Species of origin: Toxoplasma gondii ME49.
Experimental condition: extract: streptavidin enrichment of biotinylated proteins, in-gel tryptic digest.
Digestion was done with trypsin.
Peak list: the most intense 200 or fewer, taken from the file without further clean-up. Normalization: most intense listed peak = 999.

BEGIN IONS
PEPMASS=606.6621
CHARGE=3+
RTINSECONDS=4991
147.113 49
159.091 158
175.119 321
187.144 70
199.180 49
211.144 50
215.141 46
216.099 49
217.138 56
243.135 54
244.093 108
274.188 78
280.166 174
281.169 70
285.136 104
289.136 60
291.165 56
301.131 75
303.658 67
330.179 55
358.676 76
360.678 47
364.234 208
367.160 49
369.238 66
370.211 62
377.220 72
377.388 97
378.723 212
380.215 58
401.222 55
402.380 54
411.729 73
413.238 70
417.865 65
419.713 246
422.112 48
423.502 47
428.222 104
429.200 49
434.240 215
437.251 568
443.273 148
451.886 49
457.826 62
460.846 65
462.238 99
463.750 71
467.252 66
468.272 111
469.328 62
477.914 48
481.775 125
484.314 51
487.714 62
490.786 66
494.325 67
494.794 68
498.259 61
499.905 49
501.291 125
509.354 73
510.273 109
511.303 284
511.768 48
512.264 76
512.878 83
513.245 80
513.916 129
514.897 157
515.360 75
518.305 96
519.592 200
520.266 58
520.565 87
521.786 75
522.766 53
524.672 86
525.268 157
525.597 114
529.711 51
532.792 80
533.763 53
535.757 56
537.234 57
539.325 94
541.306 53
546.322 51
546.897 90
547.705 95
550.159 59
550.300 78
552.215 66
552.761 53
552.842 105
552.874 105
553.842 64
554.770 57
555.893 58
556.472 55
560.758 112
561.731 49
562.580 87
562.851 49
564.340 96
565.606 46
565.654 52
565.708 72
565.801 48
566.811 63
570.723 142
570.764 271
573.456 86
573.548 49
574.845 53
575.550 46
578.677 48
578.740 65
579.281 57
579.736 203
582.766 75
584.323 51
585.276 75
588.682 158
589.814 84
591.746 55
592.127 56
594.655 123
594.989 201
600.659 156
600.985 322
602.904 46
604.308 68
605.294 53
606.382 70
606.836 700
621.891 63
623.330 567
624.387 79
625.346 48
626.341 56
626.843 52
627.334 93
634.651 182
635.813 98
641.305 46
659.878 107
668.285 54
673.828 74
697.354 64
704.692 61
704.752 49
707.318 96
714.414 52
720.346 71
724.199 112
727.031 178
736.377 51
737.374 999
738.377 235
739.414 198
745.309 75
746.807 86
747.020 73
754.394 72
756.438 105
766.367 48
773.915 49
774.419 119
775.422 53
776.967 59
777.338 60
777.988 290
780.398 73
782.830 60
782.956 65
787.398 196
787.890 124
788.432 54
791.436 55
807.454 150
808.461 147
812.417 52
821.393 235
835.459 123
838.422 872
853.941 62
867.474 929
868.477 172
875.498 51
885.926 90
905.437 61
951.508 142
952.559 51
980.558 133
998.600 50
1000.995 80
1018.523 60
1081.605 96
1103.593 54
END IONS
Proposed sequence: LLHFLDQLTNWYVR (prob. 0.99)
Intensity explained: 40%
Protein match: isoleucine--tRNA ligase (TGME49_207640, S8FC74)
Residues: 890-903
Protein's organism: Toxoplasma gondii
Observed mass: 1816.964 Da
Stretches of unproven order: L1-H3
Explained peaks: 737.374 y5; 867.474 b7; 838.422 y6; 437.251 y3; 623.330 y4; 600.985 precursor-NH3 3+; 175.119 y1; 511.303 b4; 419.713 y6 2+; 821.393 y6-NH3; 738.377 y5 13C; 434.240 b7 2+; 364.234 b3; 739.414 b6; 787.398 y12-H2O 2+; 868.477 b7 13C; 159.091 immonium W; 600.659 precursor-H2O 3+; 951.508 y7; 980.558 b8; 481.775 b8-H2O 2+; 787.890 y12-NH3 2+; 244.093 internal-DQ; 285.136 internal-HF; 1081.605 b9; 589.814 b10-NH3 2+; 532.792 b9-NH3 2+; 513.245 internal-HFLD; 624.387 b5; 274.188 y2; 301.131 internal-NW; 720.346 y5-NH3; 187.144 internal-LT-CO; 303.658 y4-NH3 2+; 467.252 y7-H2O 2+; 490.786 b8 2+; 370.211 b6 2+; 541.306 b9 2+; 952.559 a8; 199.180 a2; 216.099 internal-TN; 360.678 y5-NH3 2+; 215.141 internal-LT